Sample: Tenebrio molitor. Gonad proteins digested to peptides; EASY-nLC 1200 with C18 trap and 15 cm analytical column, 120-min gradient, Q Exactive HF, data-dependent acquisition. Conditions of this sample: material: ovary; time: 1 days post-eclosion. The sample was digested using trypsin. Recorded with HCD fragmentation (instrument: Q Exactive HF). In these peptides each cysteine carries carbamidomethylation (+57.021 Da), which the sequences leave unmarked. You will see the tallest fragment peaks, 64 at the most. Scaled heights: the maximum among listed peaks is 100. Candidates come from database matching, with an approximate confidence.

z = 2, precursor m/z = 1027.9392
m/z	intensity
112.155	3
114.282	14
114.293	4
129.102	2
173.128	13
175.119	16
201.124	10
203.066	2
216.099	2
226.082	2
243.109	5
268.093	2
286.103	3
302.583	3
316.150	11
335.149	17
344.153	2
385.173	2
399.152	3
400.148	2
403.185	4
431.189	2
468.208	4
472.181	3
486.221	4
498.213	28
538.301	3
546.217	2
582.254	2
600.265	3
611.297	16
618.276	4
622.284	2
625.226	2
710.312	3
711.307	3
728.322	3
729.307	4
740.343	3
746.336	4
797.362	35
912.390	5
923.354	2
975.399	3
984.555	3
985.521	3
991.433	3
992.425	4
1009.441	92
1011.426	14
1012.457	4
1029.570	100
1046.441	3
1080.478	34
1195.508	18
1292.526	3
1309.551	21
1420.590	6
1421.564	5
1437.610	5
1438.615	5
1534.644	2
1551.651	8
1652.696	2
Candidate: SLDSTNQNDAPDGEIYCR, 0.99
Mods: only the fixed ones
Calculated mass: 2053.8647 Da
Backbone bonds with an ion: 16 of 17
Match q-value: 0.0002
Protein: LIM zinc-binding domain-containing protein (GEV33_013771, A0A8J6L7Q2)
Species: Tenebrio molitor
Observed mass: 2053.864 Da
Order not fixed by the main ion series: S1-L2
Ions assigned:
112.155	3	n/a
114.282	14	n/a
114.293	4	n/a
129.102	2	n/a
173.128	13	a2
175.119	16	y1
201.124	10	b2
203.066	2	internal-DS
216.099	2	internal-TN
226.082	2	n/a
243.109	5	internal-NQ
268.093	2	n/a
286.103	3	n/a
302.583	3	n/a
316.150	11	b3
335.149	17	y2
344.153	2	n/a
385.173	2	b4-H2O
399.152	3	internal-DAPD
400.148	2	n/a
403.185	4	b4
431.189	2	internal-STNQ
468.208	4	n/a
472.181	3	internal-NQND
486.221	4	b5-H2O
498.213	28	y3
538.301	3	n/a
546.217	2	n/a
582.254	2	n/a
600.265	3	b6-H2O
611.297	16	y4
618.276	4	b6
622.284	2	n/a
625.226	2	n/a
710.312	3	n/a
711.307	3	n/a
728.322	3	b7-H2O
729.307	4	b7-NH3
740.343	3	y5
746.336	4	b7
797.362	35	y6
912.390	5	y7
923.354	2	n/a
975.399	3	b9
984.555	3	n/a
985.521	3	n/a
991.433	3	y8-H2O
992.425	4	n/a
1009.441	92	y8
1011.426	14	n/a
1012.457	4	n/a
1029.570	100	n/a
1046.441	3	b10
1080.478	34	y9
1195.508	18	y10
1292.526	3	y11-NH3
1309.551	21	y11
1420.590	6	y12-NH3
1421.564	5	n/a
1437.610	5	y12
1438.615	5	y12 13C
1534.644	2	n/a
1551.651	8	y13
1652.696	2	y14